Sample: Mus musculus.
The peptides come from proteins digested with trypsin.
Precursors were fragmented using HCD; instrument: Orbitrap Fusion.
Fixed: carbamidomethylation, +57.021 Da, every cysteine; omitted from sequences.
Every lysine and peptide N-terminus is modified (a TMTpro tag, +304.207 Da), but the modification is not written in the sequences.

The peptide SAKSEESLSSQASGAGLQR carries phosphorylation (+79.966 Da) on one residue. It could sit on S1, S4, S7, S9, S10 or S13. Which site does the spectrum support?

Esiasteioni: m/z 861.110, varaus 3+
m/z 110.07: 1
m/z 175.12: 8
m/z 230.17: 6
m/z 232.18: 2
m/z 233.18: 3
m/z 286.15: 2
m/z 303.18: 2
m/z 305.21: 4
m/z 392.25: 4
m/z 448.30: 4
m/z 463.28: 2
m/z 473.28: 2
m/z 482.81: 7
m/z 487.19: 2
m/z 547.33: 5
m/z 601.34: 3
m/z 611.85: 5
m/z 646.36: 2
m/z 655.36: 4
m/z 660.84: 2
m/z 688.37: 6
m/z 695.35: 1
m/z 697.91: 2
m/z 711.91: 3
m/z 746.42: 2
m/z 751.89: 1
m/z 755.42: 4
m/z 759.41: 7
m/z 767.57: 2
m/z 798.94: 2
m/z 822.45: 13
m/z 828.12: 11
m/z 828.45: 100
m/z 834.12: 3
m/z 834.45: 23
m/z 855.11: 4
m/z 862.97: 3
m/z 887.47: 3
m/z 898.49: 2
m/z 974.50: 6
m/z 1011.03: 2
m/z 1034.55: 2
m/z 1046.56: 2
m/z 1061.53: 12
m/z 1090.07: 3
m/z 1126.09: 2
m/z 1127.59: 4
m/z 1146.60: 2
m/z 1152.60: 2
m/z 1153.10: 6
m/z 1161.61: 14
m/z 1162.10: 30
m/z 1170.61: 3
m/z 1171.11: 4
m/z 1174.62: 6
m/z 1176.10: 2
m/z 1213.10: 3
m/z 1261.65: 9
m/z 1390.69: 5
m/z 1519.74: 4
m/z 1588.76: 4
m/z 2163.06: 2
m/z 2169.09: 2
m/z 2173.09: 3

b1 at 392.25, b3^2 at 448.30 and b2 at 463.28 can be matched with the modification on S4, but not with it on S1. The observation of b6^2 at 660.84, y13 at 1261.65 and y15 at 1519.74 is consistent with S4 and inconsistent with S7. y11 at 1061.53, y12 at 1174.62 and y13 at 1261.65 will fit S4 but will not fit S9. With the modification at S4, the peptide reads SAKS[+79.9663]EESLSSQASGAGLQR.

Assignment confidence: almost certain
Fragment assignments:
y1	175.12
y2-NH3	286.15
y2	303.18
intact tag	305.21
b1	392.25
b3^2	448.30
b2	463.28
y4	473.28
b4-H3PO4^2	482.81
b5-H3PO4^2	547.33
y6	601.34
b6-H3PO4^2	611.85
b7-H3PO4^2	655.36
b6^2	660.84
y7	688.37
b7-H2O^2	695.35
b8-H3PO4^2	711.91
b8-H2O^2	751.89
b9-H3PO4^2	755.42
y8	759.41
b10-H3PO4^2	798.94
parent-H3PO4^3	828.45
parent-H2O^3	855.11
b11-H3PO4^2	862.97
y9	887.47
b12-H3PO4^2	898.49
y10	974.50
y17-H3PO4^2	1011.03
b16-H3PO4^2	1034.55
y18-H3PO4^2	1046.56
y11	1061.53
y12	1174.62
y13	1261.65
y14	1390.69
y15	1519.74
y16-H3PO4	1588.76